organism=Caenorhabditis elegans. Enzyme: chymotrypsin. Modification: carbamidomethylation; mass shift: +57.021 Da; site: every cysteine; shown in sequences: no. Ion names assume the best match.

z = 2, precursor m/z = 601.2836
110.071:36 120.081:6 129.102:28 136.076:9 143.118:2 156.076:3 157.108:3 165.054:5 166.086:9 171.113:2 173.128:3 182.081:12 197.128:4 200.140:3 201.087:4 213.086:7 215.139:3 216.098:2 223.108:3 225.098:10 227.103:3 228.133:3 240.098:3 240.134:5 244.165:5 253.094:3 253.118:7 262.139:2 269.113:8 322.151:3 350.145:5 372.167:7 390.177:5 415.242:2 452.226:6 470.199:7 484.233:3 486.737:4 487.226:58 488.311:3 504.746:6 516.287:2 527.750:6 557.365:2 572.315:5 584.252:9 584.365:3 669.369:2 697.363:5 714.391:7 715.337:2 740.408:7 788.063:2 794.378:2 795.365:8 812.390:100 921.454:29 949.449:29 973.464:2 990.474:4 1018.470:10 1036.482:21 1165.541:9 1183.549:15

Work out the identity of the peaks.
166.086 → y1 +F
253.118 → y2 +S
390.177 → y3 +H
715.337 → y6 +LPD
487.226 → b5
697.363 → b7 +LP
812.390 → b8 +D
949.449 → b9 +H
1036.482 → b10 +S
372.167 → y3-H2O
470.199 → b5-NH3
794.378 → b8-H2O
795.365 → b8-NH3
1018.470 → b10-H2O
669.369 → a7
921.454 → a9
213.086 → int PD
216.098 → int GAS
225.098 → int HS
253.094 → int DH
350.145 → int PDH
110.071 → imm. H
120.081 → imm. F

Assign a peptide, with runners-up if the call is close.
RGASDLPDHSF 99%

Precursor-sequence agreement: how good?
m/z (calc) = 601.2835; error = +0.2 ppm.

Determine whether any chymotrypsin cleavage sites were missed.
The peptide contains none.

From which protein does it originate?
Putative endoplasmic reticulum metallopeptidase 1-A (B0495.7, Q09216), residues 684 to 694.